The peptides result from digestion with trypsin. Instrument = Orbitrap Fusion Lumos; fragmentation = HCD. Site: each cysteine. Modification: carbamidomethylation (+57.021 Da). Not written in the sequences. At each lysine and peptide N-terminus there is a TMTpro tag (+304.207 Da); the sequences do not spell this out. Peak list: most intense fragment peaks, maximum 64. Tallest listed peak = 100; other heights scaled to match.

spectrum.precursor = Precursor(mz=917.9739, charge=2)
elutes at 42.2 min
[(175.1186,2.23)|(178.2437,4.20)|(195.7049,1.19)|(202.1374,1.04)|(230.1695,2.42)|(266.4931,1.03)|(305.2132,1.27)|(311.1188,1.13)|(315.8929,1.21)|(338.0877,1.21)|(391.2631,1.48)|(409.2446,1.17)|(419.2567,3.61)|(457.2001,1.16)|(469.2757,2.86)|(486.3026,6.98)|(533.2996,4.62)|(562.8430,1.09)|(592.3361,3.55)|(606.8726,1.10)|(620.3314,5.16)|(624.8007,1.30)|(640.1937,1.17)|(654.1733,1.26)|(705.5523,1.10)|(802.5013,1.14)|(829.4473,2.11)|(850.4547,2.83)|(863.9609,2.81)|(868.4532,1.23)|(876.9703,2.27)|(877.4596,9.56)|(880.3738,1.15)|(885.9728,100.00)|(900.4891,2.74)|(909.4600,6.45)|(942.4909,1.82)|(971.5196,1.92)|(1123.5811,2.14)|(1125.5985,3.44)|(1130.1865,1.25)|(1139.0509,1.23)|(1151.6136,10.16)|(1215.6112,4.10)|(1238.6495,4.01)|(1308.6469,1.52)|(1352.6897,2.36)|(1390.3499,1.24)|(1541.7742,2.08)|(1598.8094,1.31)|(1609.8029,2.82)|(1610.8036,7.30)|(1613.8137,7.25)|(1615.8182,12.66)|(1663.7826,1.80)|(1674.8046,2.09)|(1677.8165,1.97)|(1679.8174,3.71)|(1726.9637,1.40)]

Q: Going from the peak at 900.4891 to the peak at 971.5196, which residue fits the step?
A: The match is alanine (A): gap 71.0305, residue mass 71.0371.

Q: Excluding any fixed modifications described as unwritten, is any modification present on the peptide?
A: Yes, the peptide carries oxidation on M5.

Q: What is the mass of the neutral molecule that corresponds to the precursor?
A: First m/z − 1.00728, then × 2: 1833.933 Da.

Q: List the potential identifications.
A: NNSPM(+15.99)AANQTPTLR
P(correct): 99%

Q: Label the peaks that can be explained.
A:
885.9728 → prec-CH4SO++
1151.6136 → y11-CH4SO
486.3026 → y4
909.4600 → prec-NH3++
620.3314 → b3
533.2996 → b2
1215.6112 → y11
1238.6495 → y12-CH4SO
419.2567 → b1
592.3361 → a3
469.2757 → y4-NH3
900.4891 → y8
1352.6897 → y13-CH4SO
175.1186 → y1
829.4473 → y7
971.5196 → y9
942.4909 → b7-CH4SO
391.2631 → a1
305.2132 → cleaved tag

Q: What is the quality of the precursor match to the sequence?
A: The deviation from the calculated m/z of 917.9737 is +0.3 ppm.